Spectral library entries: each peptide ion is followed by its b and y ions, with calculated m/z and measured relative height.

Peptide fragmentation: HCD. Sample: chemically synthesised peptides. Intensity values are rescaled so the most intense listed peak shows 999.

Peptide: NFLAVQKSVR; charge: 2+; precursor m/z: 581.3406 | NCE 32
175.119 80 y1
262.119 500 b2
274.187 30 y2
358.724 50 y6^2
361.219 100 y3
375.203 420 b3
394.243 130 y7^2
446.240 130 b4
450.785 340 y8^2
489.314 130 y4
524.319 150 y9^2
545.308 20 b5
617.373 340 y5
716.441 460 y6
787.478 999 y7
900.562 659 y8

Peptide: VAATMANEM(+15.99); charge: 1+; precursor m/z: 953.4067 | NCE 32
166.053 928 y1
171.113 300 b2
242.150 442 b3
295.096 842 y2
343.198 599 b4
409.139 999 y3
474.238 557 b5
480.176 628 y4
788.361 271 b8

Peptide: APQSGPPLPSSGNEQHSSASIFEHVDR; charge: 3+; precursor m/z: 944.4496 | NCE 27
169.097 74 b2
175.119 148 y1
297.156 74 b3
384.188 148 b4
441.209 296 b5
526.273 111 y4
692.834 111 y12^2
748.399 259 b8
792.874 74 b16^2
802.384 111 y6
836.390 37 b17^2
906.917 74 y16^2
915.424 148 b19^2
950.433 37 y17^2
1002.500 111 y8
1042.475 777 y19^2
1073.537 74 y9
1099.017 37 y20^2
1147.543 185 y21^2
1160.569 111 y10
1196.070 999 y22^2
1224.581 296 y23^2
1247.601 148 y11
1268.097 333 y24^2
1332.126 74 y25^2
1384.660 37 y12

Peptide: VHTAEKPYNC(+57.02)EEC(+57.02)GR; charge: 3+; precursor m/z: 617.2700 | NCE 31
175.119 10 y1
232.140 30 y2
237.135 909 b2
338.182 80 b3
392.171 70 y3
405.647 20 y6^2
463.740 20 b8^2
520.762 10 b9^2
521.214 100 y4
538.262 20 b5
592.727 180 y9^2
650.256 110 y5
656.774 210 y10^2
666.357 10 b6
721.295 90 y11^2
756.814 230 y12^2
807.338 999 y13^2
810.287 170 y6
875.867 40 y14^2
924.330 160 y7
1087.393 80 y8
1184.446 699 y9
1312.541 30 y10
1441.583 20 y11

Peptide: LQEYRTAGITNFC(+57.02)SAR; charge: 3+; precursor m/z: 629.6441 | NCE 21
242.150 280 b2
320.647 30 y5^2
333.188 40 y3
371.193 50 b3
377.669 70 y6^2
396.206 10 b6^2
428.193 190 y7^2
431.725 70 b7^2
460.235 60 b8^2
484.735 30 y8^2
493.219 190 y4
513.245 10 y9^2
516.777 180 b9^2
567.301 160 b10^2
640.287 170 y5
677.338 20 y12^2
697.857 100 b12^2
754.330 220 y6
758.870 170 y13^2
777.872 10 b13^2
791.405 10 b6
823.391 999 y14^2
855.378 290 y7
862.442 30 b7
887.420 130 y15^2
919.463 130 b8
1025.483 60 y9
1032.547 150 b9
1133.595 40 b10
1247.638 30 b11

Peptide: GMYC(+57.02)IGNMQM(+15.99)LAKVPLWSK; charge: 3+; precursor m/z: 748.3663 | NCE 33
147.113 144 y1
189.069 156 b2
234.145 325 y2
352.133 205 b3
420.224 325 y3
512.163 96 b4
533.308 48 y4
594.844 36 y10^2
630.361 999 y5
658.873 60 y11^2
724.394 84 y12^2
729.429 205 y6
781.415 96 y13^2
809.926 578 y14^2
857.524 169 y7
866.468 289 y15^2
928.561 193 y8
946.483 156 y16^2
1028.015 48 y17^2
1041.646 108 y9
1188.681 60 y10
1316.740 36 y11

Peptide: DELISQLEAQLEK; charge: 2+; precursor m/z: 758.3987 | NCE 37
147.113 60 y1
245.077 999 b2
276.155 50 y2
358.161 290 b3
389.239 100 y3
471.245 20 b4
517.298 60 y4
558.277 10 b5
588.335 140 y5
717.378 100 y6
830.462 100 y7
958.520 20 y8
1045.552 230 y9
1158.636 50 y10

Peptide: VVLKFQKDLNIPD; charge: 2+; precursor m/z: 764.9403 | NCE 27
199.144 170 b2
231.098 999 y2
312.228 40 b3
344.182 60 y3
440.323 20 b4
536.332 20 b9^2
587.392 40 b5
593.353 130 b10^2
609.330 20 y10^2
649.895 240 b11^2
665.872 30 y11^2
698.422 40 b12^2
715.450 60 b6
814.430 20 y7
843.545 20 b7
942.489 10 y8
958.572 20 b8
1071.656 30 b9
1089.557 40 y9
1185.699 60 b10
1217.652 20 y10
1298.783 310 b11

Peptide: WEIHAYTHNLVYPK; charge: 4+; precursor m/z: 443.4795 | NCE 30
147.113 290 y1
244.166 999 y2
316.129 50 b2
384.846 20 b9^3
407.229 370 y3
422.540 20 b10^3
435.745 80 y7^2
448.235 150 y11^3
485.930 50 y12^3
486.269 100 y8^2
506.297 220 y4
519.743 40 b8^2
528.944 70 y13^3
542.268 20 b13^3
576.765 110 b9^2
603.319 160 y10^2
619.381 110 y5
633.307 60 b10^2
671.849 90 y11^2
733.424 130 y6
800.373 10 b6
870.483 20 y7